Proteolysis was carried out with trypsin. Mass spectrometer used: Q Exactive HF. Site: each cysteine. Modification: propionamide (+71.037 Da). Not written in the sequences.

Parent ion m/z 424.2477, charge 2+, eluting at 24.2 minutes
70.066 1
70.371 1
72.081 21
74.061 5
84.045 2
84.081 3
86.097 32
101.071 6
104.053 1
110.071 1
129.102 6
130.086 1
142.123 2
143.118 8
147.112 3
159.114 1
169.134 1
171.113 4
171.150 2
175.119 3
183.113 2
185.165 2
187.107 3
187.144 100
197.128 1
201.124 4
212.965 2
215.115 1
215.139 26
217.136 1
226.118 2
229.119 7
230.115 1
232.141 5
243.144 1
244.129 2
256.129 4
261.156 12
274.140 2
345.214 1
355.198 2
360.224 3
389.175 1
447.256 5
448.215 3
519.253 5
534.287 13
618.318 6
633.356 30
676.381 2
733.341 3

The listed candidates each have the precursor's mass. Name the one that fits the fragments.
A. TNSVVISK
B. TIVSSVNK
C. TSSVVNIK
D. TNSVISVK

TIVSSVNK, option B. Number of matched b and y ions: 1 for A, 7 for B, 1 for C and 1 for D.

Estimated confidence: 99%
Identified fragments:
* 147.112 = y1+
* 261.156 = y2+
* 360.224 = y3+
* 447.256 = y4+
* 534.287 = y5+
* 633.356 = y6+
* 215.139 = b2+
* 129.102 = y1-H2O+
* 130.086 = y1-NH3+
* 243.144 = y2-H2O+
* 244.129 = y2-NH3+
* 197.128 = b2-H2O+
* 74.061 = a1+
* 187.144 = a2+
* 159.114 = int(VS-CO)
* 187.107 = int(VS)
* 256.129 = int(VSS-H2O)
* 274.140 = int(VSS)
* 72.081 = imm(V)
* 84.081 = imm(K-NH3)
* 86.097 = imm(L/I)